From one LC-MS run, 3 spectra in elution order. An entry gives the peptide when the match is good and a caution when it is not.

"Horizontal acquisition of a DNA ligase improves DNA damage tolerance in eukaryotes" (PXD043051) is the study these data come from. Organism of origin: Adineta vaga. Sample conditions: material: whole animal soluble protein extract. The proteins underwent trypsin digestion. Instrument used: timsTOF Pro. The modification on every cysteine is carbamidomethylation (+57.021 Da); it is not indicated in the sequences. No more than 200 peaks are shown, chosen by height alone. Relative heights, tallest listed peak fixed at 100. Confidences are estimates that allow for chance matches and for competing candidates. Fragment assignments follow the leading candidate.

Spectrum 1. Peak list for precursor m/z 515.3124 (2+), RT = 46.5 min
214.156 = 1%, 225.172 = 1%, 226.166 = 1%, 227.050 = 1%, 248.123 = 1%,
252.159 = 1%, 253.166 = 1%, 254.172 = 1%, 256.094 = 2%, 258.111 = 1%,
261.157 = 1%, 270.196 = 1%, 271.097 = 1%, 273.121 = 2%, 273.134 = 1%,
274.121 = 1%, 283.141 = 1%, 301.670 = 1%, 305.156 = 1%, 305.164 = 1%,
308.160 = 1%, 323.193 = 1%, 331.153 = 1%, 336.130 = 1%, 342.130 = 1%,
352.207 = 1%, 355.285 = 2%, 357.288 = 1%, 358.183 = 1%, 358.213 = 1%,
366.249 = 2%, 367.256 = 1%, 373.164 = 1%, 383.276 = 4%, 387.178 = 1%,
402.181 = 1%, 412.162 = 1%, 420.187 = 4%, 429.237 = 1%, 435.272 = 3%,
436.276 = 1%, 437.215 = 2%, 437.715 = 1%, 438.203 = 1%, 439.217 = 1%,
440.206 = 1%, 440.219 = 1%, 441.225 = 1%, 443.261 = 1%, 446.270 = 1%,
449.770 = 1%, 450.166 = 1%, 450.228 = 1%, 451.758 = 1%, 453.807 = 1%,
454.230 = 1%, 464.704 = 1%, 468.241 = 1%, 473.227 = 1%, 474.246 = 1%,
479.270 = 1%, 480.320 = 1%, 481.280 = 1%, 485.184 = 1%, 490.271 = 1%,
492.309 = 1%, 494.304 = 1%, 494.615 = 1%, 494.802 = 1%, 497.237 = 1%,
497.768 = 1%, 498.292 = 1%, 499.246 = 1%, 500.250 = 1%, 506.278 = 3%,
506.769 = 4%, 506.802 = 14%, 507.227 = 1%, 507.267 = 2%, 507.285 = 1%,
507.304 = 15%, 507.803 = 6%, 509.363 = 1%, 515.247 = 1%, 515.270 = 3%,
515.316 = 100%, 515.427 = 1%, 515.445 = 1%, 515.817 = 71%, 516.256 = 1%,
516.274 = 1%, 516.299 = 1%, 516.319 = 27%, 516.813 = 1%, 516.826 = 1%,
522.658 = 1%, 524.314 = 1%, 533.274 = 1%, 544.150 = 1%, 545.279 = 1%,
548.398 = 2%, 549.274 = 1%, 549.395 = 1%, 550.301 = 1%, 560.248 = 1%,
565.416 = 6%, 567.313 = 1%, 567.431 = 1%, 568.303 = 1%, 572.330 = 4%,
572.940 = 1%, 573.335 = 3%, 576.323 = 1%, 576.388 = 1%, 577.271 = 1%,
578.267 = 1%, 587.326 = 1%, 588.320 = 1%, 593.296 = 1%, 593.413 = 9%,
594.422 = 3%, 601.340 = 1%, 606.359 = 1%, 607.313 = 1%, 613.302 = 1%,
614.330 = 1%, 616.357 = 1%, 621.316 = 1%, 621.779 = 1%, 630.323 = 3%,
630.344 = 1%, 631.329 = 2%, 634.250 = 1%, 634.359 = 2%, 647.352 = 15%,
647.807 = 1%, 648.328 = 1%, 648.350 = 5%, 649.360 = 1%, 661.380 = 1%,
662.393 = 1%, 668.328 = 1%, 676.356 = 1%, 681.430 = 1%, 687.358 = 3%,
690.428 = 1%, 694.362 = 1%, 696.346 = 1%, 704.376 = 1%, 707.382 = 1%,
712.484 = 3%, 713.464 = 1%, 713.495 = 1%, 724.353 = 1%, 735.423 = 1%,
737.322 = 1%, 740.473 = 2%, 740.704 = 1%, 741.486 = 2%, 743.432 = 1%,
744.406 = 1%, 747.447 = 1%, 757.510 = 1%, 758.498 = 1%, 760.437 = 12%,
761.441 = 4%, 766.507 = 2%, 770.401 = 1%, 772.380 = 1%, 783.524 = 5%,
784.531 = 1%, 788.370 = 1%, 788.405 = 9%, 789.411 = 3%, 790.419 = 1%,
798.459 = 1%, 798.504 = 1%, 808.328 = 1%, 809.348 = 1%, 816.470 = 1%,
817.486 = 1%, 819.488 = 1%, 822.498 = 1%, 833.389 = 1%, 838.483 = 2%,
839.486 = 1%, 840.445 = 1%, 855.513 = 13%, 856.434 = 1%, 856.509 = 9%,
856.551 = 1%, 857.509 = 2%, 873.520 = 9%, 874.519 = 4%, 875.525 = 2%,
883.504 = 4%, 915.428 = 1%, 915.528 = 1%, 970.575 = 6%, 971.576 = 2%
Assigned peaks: 253.166 b2-NH3 | 270.196 b2 | 273.121 y2-NH3 | 355.285 a3 | 358.213 internal PLF | 366.249 b3-NH3 | 367.256 b3-NH3 M+1 | 383.276 b3 | 420.187 y3-NH3 | 437.215 y3 | 506.802 p-NH3++ | 515.316 p++ | 515.817 p++ M+1 | 533.274 y4-NH3 | 550.301 y4 | 565.416 a5 | 576.388 b5-NH3 | 593.413 b5 | 594.422 b5 M+1 | 630.323 y5-NH3 | 631.329 y5-NH3 M+1 | 647.352 y5 | 648.350 y5 M+1 | 712.484 a6 | 740.473 b6 | 760.437 y6 | 761.441 y6 M+1 | 838.483 b7-NH3 | 839.486 b7-NH3 M+1 | 855.513 b7 | 856.509 b7 M+1 | 857.509 b7 M+2 | 873.520 y7 | 874.519 y7 M+1 | 875.525 y7 M+2
Peptide call: RIIPLFDR
Estimated probability: 95%
Monoisotopic mass: 1028.6131 Da | Precursor error: -2.8 ppm | Share of listed intensity explained: 59% | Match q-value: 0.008

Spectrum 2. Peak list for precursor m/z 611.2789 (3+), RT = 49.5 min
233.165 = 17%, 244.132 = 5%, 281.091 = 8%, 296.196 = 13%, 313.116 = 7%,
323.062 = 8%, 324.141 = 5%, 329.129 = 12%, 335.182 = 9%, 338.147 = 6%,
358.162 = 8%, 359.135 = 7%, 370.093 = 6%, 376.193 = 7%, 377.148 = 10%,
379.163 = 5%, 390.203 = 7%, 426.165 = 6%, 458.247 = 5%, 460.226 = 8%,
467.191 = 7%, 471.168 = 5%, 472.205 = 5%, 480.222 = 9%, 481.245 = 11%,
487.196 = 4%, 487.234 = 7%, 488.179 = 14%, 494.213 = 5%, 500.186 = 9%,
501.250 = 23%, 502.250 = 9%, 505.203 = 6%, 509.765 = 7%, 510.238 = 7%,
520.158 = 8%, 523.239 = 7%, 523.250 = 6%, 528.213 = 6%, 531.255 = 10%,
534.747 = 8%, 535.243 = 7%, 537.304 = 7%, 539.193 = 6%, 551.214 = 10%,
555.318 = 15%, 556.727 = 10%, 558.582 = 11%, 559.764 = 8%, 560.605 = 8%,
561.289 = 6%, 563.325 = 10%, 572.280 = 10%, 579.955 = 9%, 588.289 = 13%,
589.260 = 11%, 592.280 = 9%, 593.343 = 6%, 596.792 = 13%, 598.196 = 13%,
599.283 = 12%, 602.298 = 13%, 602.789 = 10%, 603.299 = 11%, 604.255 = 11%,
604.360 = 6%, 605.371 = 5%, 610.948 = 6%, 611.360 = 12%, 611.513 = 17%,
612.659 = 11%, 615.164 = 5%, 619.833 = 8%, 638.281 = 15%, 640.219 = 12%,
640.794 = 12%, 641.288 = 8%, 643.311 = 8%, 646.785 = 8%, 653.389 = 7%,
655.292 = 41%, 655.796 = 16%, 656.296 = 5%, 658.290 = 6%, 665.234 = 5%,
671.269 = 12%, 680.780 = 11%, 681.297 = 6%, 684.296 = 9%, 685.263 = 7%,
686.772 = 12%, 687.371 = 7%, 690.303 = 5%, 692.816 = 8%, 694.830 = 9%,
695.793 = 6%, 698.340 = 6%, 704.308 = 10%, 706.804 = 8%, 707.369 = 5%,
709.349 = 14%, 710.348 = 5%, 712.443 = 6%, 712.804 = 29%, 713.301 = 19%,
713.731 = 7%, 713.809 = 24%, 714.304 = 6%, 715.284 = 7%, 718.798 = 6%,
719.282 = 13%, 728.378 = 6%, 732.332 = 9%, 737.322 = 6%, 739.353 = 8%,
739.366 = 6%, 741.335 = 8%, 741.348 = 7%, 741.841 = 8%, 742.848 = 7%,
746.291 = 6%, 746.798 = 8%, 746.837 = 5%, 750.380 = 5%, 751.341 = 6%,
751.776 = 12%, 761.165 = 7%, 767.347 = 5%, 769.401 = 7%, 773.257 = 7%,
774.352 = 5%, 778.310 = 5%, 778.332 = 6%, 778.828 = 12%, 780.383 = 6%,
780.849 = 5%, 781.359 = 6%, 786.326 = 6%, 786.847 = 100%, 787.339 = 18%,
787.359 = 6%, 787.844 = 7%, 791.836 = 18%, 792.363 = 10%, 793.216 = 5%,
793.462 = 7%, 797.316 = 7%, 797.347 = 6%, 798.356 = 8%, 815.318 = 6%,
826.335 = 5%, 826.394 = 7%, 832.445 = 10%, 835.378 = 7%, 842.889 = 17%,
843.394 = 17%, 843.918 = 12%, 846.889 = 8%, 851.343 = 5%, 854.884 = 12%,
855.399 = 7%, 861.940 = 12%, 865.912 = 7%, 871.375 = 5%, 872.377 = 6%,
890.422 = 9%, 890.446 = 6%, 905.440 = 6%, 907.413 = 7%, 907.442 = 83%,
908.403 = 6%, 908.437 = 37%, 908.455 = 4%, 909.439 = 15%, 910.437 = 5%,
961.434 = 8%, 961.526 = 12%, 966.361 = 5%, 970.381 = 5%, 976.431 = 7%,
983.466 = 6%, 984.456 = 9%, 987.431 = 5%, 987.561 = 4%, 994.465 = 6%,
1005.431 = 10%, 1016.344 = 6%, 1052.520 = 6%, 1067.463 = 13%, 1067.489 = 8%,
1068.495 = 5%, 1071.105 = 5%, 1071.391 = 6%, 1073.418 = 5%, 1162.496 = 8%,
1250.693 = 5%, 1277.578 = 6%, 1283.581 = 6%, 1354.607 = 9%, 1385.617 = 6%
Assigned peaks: 233.165 a2 | 329.129 internal CPA | 377.148 internal FDN | 501.250 y3 | 502.250 y3 M+1 | 505.203 internal FDNQ | 523.250 b4 | 589.260 y9-H2O++ | 602.298 y4 | 646.785 y10-NH3++ | 655.292 y10++ | 655.796 y10++ M+1 | 656.296 y10++ M+2 | 712.804 y11++ | 713.301 y11++ M+1 | 713.809 y11++ M+2 | 714.304 y11++ M+3 | 739.353 y5 | 786.326 y12++ | 792.363 y6-H2O | 842.889 y13++ | 843.394 y13++ M+1 | 890.422 y7-NH3 | 907.442 y7 | 908.437 y7 M+1 | 909.439 y7 M+2 | 910.437 y7 M+3 | 1005.431 b8-NH3 | 1067.463 y8
Peptide call: FLFDNQCPAHTYYR
Estimated probability: 98%
Monoisotopic mass: 1830.8148 Da | Precursor error: +0.0 ppm | Share of listed intensity explained: 26% | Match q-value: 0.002

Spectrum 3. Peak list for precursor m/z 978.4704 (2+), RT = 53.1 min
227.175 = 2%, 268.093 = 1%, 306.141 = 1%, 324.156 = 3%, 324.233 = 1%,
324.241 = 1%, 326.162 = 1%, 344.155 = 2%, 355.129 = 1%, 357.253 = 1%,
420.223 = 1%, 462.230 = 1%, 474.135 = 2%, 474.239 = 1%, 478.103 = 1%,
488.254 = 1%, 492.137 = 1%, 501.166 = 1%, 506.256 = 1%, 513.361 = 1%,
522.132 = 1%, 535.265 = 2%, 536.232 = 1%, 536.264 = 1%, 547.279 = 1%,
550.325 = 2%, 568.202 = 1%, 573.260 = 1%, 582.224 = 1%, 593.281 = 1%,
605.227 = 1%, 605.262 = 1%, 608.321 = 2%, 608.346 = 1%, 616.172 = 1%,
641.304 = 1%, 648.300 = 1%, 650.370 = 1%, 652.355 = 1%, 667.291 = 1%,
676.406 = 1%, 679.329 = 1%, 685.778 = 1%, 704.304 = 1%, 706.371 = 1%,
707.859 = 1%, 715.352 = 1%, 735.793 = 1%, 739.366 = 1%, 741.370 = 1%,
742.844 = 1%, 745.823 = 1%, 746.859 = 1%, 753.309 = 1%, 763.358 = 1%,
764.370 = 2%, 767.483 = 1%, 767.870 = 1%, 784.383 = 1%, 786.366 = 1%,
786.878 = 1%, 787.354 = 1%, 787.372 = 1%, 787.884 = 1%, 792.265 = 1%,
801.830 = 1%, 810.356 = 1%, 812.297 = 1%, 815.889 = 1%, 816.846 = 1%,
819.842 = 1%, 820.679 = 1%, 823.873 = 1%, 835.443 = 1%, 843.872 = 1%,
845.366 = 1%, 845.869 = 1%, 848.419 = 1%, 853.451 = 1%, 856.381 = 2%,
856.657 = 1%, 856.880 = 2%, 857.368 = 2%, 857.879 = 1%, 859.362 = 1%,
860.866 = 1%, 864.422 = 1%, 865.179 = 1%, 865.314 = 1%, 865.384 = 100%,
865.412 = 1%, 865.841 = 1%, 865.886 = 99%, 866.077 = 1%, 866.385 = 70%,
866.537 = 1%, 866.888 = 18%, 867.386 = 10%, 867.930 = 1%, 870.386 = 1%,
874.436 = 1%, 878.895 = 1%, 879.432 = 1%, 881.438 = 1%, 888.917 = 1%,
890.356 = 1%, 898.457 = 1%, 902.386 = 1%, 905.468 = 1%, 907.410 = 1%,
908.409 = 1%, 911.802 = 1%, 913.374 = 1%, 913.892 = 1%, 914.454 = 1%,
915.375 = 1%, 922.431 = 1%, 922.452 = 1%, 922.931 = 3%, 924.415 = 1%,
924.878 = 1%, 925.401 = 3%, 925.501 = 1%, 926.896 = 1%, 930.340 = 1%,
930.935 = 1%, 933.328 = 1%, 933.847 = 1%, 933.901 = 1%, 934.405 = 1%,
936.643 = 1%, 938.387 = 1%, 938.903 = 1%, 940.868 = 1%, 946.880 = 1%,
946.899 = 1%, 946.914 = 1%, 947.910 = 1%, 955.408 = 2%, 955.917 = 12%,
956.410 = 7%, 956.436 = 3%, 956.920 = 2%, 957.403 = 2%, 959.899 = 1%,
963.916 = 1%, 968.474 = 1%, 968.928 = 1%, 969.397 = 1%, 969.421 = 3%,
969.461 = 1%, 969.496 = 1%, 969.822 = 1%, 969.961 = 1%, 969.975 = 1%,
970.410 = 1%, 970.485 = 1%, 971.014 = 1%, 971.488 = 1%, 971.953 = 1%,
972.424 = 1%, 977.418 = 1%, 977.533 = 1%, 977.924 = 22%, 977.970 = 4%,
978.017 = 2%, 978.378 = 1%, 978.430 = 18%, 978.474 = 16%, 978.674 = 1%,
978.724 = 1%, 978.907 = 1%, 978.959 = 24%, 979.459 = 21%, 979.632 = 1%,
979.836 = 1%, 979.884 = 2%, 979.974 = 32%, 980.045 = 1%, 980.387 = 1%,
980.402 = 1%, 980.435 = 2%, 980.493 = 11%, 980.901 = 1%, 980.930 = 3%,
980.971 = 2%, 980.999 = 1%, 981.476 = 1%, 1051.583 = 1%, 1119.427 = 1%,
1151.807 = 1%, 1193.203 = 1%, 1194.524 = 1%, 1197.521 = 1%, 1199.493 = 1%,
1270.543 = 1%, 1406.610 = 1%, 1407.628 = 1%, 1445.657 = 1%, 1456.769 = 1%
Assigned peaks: 227.175 b2 | 324.156 internal PPE | 324.233 b3 | 420.223 y3 | 535.265 y4 | 536.232 internal PPEPD | 536.264 y4 M+1 | 550.325 b5 | 763.358 y6 | 816.846 y14++ | 856.381 y15-H2O++ | 856.880 y15-H2O++ M+1 | 865.384 y15++ | 865.886 y15++ M+1 | 866.385 y15++ M+2 | 866.888 y15++ M+3 | 969.461 p-H2O++ | 969.961 p-NH3++ | 978.474 p++ | 1194.524 y10 | 1406.610 y12
Peptide call: IIPPEPDNTTDVEDCIK
Estimated probability: 15%
Lower-ranked matches: ILPPEPDNTTDVEDCIK (prob. 10%); something unlisted (prob. 75%)
The I/L forms fit the peaks equally well.